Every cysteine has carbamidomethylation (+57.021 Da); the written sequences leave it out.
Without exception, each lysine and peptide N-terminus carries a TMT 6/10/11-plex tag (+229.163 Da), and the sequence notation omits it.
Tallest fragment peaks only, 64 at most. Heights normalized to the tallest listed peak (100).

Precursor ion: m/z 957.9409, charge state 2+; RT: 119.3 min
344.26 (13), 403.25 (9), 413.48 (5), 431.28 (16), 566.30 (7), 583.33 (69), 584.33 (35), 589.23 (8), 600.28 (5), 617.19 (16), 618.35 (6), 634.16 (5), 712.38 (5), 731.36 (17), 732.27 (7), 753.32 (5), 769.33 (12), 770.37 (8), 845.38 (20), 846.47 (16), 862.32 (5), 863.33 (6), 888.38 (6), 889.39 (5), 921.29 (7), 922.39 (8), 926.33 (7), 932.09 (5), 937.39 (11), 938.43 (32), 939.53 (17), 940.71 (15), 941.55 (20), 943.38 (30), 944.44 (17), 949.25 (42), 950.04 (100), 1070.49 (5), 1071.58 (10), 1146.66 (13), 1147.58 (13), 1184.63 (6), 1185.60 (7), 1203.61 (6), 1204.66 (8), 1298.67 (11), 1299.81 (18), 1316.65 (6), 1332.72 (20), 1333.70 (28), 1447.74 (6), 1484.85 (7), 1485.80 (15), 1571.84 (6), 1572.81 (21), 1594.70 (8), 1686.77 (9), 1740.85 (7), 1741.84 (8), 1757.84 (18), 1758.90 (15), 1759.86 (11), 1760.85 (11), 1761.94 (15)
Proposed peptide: NSWNNDWGEGGFFR
ID confidence: secure
Chemical formula: C84[13C]4H116N23[15N]O25
Calculated monoisotopic mass: 1913.8648 Da
Error: +1.3 ppm
Explained intensity: 53%
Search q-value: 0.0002
Organism: Paratrimastix pyriformis
Neutral mass: 1913.867 Da
Order not fixed by the main ion series: D6-W7, G10-F13
Peak assignments: 583.33 y5, 949.25 p-18^2, 584.33 y5 13C, 938.43 y8-17, 943.38 b6-17, 1332.72 b9, 845.38 b5, 944.44 b6-17 13C, 731.36 b4, 939.53 y8-17 13C, 431.28 b2, 617.19 b3, 1146.66 b7, 344.26 b1, 769.33 y7, 937.39 y8-18, 1298.67 y11, 403.25 a2, 1741.84 b13 13C, 589.23 a3, 1185.60 b8-18, 1740.85 b13, 566.30 y5-17, 732.27 b4 13C, 1484.85 y12, 1571.84 y13, 1203.61 b8, 618.35 b3 13C, 1184.63 y10, 712.38 y6, 1070.49 y9, 600.28 b3-17

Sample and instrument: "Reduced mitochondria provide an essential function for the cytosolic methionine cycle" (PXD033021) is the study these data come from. Organism: Paratrimastix pyriformis. Recorded for this sample: material: cells; tmt channels: differential centrifugation subcellular fractions (LOPIT). For digestion, trypsin was used. Measured on Orbitrap Fusion (CID). Low-resolution MS/MS; allow 0.5 m/z on fragment masses.